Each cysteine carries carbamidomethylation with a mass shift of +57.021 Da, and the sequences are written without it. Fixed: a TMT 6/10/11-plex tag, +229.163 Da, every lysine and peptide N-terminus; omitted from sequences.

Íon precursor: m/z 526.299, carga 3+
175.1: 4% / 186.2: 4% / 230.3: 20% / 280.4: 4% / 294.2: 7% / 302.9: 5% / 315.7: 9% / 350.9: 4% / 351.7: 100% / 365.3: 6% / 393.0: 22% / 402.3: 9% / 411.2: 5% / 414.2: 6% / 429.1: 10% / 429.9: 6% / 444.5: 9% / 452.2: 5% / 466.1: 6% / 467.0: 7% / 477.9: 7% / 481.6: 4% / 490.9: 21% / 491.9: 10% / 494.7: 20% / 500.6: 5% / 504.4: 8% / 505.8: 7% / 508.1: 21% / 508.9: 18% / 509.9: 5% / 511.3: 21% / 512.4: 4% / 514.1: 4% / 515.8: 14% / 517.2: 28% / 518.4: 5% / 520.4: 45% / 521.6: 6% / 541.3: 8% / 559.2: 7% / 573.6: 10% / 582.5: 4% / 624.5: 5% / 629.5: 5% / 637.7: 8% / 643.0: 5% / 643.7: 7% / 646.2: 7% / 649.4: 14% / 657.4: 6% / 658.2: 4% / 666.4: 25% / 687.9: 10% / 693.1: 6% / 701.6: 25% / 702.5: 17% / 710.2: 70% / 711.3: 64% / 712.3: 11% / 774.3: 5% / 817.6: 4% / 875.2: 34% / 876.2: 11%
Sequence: KDTQSQQGAR, probability 0.99
Modified residues: only the fixed ones; Formula: C59[13C]8H115N19[15N]2O22; Calculated mass: 1575.8735 Da; Intensity explained: 27%; Source protein: ATP-binding cassette sub-family C member 8 (Abcc8, B2RUS7); Taxon: Mus musculus
Fragment matches: y1 175.1; y7 774.3; y8 875.2; b2^2 351.7; b3^2 402.3; b8^2 666.4; y4-NH3 414.2; parent-H2O^3 520.4; y8 13C 876.2

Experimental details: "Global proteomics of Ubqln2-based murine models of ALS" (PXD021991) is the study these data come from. Organisms in this study: Homo sapiens and Mus musculus. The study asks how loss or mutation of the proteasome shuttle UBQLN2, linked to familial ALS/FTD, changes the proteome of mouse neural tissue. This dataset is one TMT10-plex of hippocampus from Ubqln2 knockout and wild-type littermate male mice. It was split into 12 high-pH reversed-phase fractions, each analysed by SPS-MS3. Recorded for this sample: material: hippocampus; tmt channels: Ubqln2 knockout and wild type littermates mixed; method: TMT10-plex SPS-MS3, Orbitrap Fusion; fraction: 6. Proteolysis: trypsin. MS2 fragmentation method: CID. Low-resolution MS/MS; allow 0.5 m/z on fragment masses.